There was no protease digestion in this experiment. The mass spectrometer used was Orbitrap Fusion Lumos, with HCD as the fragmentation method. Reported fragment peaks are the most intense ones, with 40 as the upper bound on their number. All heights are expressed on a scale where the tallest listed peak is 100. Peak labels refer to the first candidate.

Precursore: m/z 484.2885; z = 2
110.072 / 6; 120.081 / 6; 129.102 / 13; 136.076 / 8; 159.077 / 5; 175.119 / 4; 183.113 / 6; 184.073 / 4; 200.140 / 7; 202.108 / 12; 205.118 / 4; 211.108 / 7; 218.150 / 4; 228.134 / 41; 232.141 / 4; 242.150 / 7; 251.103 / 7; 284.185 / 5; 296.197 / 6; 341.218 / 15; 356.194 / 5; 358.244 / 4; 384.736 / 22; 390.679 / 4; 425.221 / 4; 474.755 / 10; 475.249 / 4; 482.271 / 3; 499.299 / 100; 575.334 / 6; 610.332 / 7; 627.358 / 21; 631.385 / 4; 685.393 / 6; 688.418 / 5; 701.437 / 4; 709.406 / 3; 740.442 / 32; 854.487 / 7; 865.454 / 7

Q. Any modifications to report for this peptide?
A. No, nothing to report.

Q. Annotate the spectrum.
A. 175.119 -> y1; 200.140 -> a2; 211.108 -> b2-NH3; 228.134 -> b2; 232.141 -> y2; 242.150 -> internal LQ; 341.218 -> b3; 356.194 -> internal NLQ; 482.271 -> y5-NH3; 499.299 -> y5; 610.332 -> y6-NH3; 627.358 -> y6; 740.442 -> y7; 854.487 -> y8

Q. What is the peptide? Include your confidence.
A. {"LNLQPAVGR": 0.99}

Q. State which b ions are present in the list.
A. b2 and b3.

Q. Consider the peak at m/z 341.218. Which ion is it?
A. The ion b3 accounts for m/z 341.218: the first 3 residues (LNL), charge 1+.

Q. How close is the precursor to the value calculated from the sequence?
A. Against the calculated m/z of 484.2878, the error is +1.4 ppm.